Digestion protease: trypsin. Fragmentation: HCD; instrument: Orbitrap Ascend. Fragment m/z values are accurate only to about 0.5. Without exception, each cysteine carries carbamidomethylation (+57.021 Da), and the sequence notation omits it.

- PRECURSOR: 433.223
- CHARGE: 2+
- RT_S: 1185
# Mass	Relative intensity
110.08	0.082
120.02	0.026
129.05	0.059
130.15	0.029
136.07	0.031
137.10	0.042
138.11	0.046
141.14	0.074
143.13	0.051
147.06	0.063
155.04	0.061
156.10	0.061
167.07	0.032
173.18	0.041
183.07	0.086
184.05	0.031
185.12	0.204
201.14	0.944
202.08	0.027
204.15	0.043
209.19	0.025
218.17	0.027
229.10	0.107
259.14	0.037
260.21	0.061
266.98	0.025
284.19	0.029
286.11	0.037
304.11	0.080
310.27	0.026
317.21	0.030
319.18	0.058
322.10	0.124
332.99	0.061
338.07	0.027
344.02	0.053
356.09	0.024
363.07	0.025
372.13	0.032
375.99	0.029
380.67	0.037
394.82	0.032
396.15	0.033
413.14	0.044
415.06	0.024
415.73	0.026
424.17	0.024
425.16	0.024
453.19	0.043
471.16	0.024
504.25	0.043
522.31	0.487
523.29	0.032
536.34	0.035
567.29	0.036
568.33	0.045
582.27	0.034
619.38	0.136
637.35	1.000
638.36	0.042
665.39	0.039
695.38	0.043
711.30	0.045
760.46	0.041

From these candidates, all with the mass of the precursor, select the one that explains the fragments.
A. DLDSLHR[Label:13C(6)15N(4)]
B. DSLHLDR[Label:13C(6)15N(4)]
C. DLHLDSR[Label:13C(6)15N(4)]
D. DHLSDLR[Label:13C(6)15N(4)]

A, DLDSLHR[Label:13C(6)15N(4)].

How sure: very high
Peak identities:
imm H: 110.08
y_1-H2O: 167.07
y_1: 185.12
a_2: 201.14
b_2: 229.10
y_2-H2O: 304.11
y_2: 322.10
b_4-H2O: 413.14
y_4-H2O: 504.25
y_4: 522.31
y_4 isotope: 523.29
y_5-H2O: 619.38
y_5: 637.35
y_5 isotope: 638.36